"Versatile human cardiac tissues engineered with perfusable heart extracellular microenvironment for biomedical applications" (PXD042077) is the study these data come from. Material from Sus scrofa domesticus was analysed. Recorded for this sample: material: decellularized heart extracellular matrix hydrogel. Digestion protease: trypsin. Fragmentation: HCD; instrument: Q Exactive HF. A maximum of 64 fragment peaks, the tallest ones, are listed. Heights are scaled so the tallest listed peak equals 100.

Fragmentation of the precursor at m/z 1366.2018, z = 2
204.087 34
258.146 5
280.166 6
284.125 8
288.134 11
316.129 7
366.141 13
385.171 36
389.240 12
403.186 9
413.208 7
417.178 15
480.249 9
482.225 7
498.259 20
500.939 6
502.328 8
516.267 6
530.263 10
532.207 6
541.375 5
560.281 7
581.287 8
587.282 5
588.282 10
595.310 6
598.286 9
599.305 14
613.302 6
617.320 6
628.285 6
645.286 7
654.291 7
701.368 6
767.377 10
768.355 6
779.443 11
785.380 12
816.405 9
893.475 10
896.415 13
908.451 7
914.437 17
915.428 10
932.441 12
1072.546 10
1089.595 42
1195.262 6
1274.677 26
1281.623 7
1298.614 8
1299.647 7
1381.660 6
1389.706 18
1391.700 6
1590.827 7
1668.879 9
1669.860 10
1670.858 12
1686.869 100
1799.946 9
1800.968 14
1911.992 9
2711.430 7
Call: DSVTITWEIPTVDGGAPVNNYIIEK 99%
Modifications: none | Chemical formula: C123H191N29O41 | Calculated monoisotopic mass: 2730.3752 Da | Mass error: +5.1 ppm | Explained intensity: 63% | Cleavages seen: 12 of 24 | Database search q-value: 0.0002 | Neutral mass: 2730.389 Da
Fragment annotation: y2-H2O at 258.15, b3-H2O at 284.13, int(TW) at 288.13, int(WE) at 316.13, b4-H2O at 385.17, y3 at 389.24, b4 at 403.19, int(TWE) at 417.18, b5-H2O at 498.26, y4 at 502.33, b5 at 516.27, int(ITWE) at 530.26, int(PVNNY) at 588.28, b6-H2O at 599.31, b6 at 617.32, int(PVNNYI) at 701.37, y6 at 779.44, b7-H2O at 785.38, y7 at 893.48, b8-H2O at 914.44, b8 at 932.44, y9 at 1089.60, y12 at 1274.68, y13 at 1389.71, y16-H2O at 1668.88, y16-NH3 at 1669.86, y16-NH3 isotope at 1670.86, y16 at 1686.87, y17 at 1799.95, y18-NH3 at 1911.99